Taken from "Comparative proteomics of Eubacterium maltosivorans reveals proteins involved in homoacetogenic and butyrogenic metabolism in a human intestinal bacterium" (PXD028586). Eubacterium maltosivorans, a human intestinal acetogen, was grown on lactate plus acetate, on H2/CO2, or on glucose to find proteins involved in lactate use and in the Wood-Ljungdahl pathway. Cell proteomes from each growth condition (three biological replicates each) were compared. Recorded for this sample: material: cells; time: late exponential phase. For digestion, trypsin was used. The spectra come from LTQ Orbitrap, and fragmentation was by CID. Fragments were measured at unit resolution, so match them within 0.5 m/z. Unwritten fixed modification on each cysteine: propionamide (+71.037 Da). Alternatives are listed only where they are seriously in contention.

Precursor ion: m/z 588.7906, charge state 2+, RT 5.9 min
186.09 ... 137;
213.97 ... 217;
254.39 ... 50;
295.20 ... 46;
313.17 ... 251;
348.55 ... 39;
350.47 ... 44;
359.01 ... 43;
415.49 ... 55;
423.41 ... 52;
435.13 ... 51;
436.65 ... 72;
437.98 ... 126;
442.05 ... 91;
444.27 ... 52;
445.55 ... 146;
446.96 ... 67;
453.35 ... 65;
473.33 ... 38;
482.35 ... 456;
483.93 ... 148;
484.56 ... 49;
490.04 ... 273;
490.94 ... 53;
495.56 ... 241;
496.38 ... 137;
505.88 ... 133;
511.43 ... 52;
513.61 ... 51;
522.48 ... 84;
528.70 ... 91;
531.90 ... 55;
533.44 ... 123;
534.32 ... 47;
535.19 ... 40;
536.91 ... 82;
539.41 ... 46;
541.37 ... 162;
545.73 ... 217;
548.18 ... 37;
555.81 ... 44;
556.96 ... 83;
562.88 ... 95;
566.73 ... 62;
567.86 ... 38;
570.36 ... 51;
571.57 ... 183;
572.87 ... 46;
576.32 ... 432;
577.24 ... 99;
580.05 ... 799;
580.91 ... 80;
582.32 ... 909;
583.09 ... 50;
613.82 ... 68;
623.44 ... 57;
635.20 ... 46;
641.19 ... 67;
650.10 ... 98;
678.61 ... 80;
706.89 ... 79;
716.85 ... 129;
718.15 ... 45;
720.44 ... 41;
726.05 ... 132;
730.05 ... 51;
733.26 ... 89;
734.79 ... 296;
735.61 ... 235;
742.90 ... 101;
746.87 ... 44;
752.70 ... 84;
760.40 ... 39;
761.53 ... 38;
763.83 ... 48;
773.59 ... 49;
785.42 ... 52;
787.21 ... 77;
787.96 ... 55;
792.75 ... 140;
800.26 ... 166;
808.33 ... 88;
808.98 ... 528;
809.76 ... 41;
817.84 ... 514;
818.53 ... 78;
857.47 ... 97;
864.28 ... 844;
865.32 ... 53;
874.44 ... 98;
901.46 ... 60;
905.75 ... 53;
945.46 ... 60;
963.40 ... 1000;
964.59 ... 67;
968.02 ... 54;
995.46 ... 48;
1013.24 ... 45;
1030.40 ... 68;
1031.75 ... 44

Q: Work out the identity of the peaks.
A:
m/z 533.44: y4
m/z 864.28: y7
m/z 963.40: y8
m/z 482.35: y8++
m/z 213.97: b2
m/z 313.17: b3
m/z 442.05: b4
m/z 901.46: b8
m/z 1030.40: b9
m/z 945.46: y8-H2O
m/z 295.20: b3-H2O
m/z 186.09: a2
m/z 580.05: precursor-H2O++
m/z 534.32: y4 isotope
m/z 865.32: y7 isotope
m/z 964.59: y8 isotope

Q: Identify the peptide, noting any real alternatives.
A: NVVESDEKEK [high, 99%]